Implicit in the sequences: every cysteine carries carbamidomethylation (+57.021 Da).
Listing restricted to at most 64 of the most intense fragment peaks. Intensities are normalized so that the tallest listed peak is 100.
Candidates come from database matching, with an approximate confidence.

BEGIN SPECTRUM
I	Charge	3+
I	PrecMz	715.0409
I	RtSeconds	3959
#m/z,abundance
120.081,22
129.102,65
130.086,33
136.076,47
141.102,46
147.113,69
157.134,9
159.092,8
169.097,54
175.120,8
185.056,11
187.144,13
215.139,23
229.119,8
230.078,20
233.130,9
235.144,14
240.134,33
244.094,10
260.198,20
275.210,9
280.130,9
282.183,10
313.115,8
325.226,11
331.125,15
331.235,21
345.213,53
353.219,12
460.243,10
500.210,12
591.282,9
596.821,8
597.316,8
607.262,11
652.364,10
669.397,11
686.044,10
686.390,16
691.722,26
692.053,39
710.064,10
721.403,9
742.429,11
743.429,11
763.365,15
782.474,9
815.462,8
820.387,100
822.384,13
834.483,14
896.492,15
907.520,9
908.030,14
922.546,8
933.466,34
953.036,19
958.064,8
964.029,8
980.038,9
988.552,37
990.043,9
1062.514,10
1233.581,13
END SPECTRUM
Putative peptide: QKILDALQGNEIGATMDPTK
Probability: 99%
Not ruled out: none
Modified residues: none
Elemental formula: C91H155N25O32S
Monoisotopic mass: 2142.0991 Da
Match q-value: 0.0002
Protein's organism: Dicentrarchus labrax
Neutral mass: 2142.101 Da
Fragment assignments:
| m/z | ion |
|---|---|
| 120.081 | b2-H2O^2 |
| 129.102 | y1-H2O |
| 130.086 | y1-NH3 |
| 147.113 | y1 |
| 240.134 | b2-NH3 |
| 345.213 | y3 |
| 353.219 | b3-NH3 |
| 460.243 | y4 |
| 591.282 | y5 |
| 596.821 | b11-H2O^2 |
| 597.316 | b11-NH3^2 |
| 652.364 | b6-NH3 |
| 669.397 | b6 |
| 763.365 | y7 |
| 782.474 | b7 |
| 820.387 | y8 |
| 822.384 | y16-NH3^2 |
| 933.466 | y9 |
| 1062.514 | y10 |
| 1233.581 | y12 |

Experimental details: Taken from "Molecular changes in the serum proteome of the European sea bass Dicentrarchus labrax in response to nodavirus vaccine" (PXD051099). organism=Dicentrarchus labrax. Sample details: material: blood serum. The peptides result from digestion with trypsin. The peptides were measured on Orbitrap Exploris 480.